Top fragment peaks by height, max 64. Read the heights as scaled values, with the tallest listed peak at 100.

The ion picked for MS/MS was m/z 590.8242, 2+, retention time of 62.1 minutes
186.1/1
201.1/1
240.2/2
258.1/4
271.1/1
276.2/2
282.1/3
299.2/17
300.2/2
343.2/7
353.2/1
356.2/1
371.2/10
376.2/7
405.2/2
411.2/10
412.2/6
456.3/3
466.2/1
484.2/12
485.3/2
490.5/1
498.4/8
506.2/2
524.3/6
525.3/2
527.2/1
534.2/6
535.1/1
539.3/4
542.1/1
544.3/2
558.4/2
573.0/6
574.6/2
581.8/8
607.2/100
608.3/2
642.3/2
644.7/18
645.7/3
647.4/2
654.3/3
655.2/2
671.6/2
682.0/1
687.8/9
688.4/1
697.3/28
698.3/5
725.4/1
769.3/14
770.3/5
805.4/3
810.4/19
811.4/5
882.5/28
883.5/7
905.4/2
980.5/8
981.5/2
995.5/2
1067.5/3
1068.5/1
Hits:
- NAIIDDYK[TMT6plex]	99%
Molecular formula: C50[13C]4H86N11[15N]O17 | Theoretical neutral mass: 1179.6338 Da | Mass error: +0.0 ppm | Explained intensity: 28% | Backbone bonds with an ion: 6 of 7 | Protein match: MAP kinase-activated protein kinase 2 (MAPKAPK2, P49137) | Location: 57-64 | Taxon: Homo sapiens | Residues whose order the peaks leave open: N1-A2
Marked peaks:
m/z 882.5: y5
m/z 299.2: b3
m/z 769.3: y4
m/z 498.4: y6++
m/z 581.8: p-H2O++
m/z 883.5: y5 isotope
m/z 376.2: y1
m/z 412.2: b4
m/z 770.3: y4 isotope
m/z 539.3: y2
m/z 282.1: b3-NH3
m/z 654.3: y3
m/z 805.4: b7
m/z 642.3: b6
m/z 995.5: y6
m/z 655.2: y3 isotope

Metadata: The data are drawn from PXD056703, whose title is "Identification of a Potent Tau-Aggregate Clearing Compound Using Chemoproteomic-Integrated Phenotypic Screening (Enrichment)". Material from Homo sapiens was analysed. Sample conditions: strain: SH-SY5Y; material: cell lysate; extract: streptavidin enrichment of probe-labelled proteins. Enzyme: trypsin. Fragmentation by CID; spectra measured on Orbitrap Fusion Lumos. Fragment tolerance: 0.5 m/z.